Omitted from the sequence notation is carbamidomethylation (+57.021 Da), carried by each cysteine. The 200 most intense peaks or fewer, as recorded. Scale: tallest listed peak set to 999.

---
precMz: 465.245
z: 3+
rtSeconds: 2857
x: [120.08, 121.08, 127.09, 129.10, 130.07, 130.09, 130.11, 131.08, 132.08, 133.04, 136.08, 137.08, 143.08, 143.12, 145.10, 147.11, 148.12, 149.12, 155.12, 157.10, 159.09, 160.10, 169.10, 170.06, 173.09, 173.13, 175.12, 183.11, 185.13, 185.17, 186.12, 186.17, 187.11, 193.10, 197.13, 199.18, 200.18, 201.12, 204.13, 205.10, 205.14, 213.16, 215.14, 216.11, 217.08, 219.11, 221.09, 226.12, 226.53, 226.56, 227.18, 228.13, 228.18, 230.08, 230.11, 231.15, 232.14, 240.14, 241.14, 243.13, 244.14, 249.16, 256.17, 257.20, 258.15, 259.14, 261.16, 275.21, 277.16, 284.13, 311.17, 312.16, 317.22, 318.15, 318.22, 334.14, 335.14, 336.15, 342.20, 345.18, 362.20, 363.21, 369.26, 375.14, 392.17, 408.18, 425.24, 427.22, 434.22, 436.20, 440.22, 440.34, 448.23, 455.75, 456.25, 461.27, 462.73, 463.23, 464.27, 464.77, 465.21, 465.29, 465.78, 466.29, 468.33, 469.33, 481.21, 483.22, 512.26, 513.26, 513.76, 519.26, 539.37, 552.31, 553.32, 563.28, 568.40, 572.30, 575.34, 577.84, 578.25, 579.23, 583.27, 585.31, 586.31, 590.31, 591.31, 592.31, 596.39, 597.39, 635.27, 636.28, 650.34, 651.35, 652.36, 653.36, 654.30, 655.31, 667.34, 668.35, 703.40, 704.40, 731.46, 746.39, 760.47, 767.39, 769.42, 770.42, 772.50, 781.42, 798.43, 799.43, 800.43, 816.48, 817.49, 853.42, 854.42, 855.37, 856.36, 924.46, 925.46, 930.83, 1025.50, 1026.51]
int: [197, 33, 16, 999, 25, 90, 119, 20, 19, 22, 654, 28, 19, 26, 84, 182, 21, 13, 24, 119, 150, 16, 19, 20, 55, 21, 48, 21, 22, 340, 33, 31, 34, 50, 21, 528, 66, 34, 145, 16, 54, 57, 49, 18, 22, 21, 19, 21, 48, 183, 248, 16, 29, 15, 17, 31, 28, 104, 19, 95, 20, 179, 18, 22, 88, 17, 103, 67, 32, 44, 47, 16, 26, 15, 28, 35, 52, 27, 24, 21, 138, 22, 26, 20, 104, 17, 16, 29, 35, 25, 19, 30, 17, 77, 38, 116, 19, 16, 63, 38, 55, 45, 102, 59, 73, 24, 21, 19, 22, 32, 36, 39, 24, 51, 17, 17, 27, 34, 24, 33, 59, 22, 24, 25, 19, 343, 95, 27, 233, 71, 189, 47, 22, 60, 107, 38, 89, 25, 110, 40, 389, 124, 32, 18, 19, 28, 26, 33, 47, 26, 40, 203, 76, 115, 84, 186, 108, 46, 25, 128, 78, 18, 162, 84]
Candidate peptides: {"RVLVAGYGWCGR": "confident"}
Formula: C62H96N20O15S; Monoisotopic mass: 1392.7085 Da; Share of listed intensity explained: 20%; Protein: Adenosylhomocysteinase (Ferpe_0375, H9UAH2); Measured neutral mass: 1392.713 Da
What each peak is:
y1 175.12
y2 232.14
y3 392.17
y4 578.25
y5 635.27
y5²⁺ 318.15
y7 855.37
b3 369.26
b4 468.33
b5 539.37
b6 596.39
b8 816.48
y3-NH3 375.14
b2-NH3²⁺ 120.08
a4 440.34
a6 568.40
immonium C(cam) 133.04
immonium Y 136.08
immonium W 159.09
immonium Y 13C 137.08
immonium W 13C 160.10
b4 13C 469.33
b6 13C 597.39
b8 13C 817.49
y7 13C 856.36

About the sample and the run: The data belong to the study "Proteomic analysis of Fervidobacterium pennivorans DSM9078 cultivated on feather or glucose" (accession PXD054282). Organism(s): Fervidobacterium pennivorans DSM 9078. Protease used: trypsin. Measurements were performed with Orbitrap Exploris 480 as the instrument.